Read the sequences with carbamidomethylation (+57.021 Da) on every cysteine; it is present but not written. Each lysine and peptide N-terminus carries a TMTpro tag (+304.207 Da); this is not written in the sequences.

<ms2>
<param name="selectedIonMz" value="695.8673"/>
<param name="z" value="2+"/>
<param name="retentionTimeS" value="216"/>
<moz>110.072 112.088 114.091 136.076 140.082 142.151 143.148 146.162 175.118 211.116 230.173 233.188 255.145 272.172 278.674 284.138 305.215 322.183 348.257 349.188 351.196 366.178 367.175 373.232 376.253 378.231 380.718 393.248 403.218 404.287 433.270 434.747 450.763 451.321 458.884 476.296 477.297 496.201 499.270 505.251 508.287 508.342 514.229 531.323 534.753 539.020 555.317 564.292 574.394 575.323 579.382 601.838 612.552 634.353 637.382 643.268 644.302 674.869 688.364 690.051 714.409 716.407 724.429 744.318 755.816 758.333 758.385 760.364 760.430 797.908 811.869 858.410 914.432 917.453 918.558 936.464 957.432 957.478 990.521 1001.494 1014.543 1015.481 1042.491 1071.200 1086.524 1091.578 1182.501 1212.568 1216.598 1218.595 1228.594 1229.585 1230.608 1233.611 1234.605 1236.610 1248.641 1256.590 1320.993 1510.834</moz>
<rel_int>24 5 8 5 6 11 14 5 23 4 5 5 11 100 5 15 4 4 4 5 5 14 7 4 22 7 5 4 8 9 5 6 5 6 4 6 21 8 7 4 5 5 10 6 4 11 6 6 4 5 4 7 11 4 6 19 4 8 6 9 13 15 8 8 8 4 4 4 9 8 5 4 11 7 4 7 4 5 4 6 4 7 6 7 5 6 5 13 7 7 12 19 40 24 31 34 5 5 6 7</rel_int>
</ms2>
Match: ATPWTEEPR (0.99)
Explained intensity: 26% | Bonds covered: 6 of 8 | Protein match: Ciliary neurotrophic factor receptor subunit alpha (CNTFR, P26992) | Location: 299-307 | Protein's organism: Homo sapiens | Neutral mass: 1389.720 Da | Termini: one end was not made by the enzyme
Identified fragments:
112.088: imm R-NH3
175.118: y1
255.145: y2-NH3
272.172: y2
305.215: tag ion
348.257: a1
376.253: b1
477.297: b2
514.229: internal PWTE
643.268: internal PWTEE
760.430: b4
914.432: y7
990.521: b6
1015.481: y8

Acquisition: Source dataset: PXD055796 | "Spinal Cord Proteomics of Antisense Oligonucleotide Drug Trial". The sample material stems from Homo sapiens. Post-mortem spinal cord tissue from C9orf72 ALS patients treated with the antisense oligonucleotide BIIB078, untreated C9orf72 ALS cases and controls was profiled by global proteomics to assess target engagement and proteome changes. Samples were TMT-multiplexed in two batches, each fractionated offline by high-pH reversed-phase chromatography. The sample: run type: fraction series; material: spinal cord tissue; extract: high-pH reversed-phase peptide fraction; fraction: 60. Digestion protease: trypsin. The peptide ions were fragmented by HCD; the mass spectrometer was Orbitrap Astral.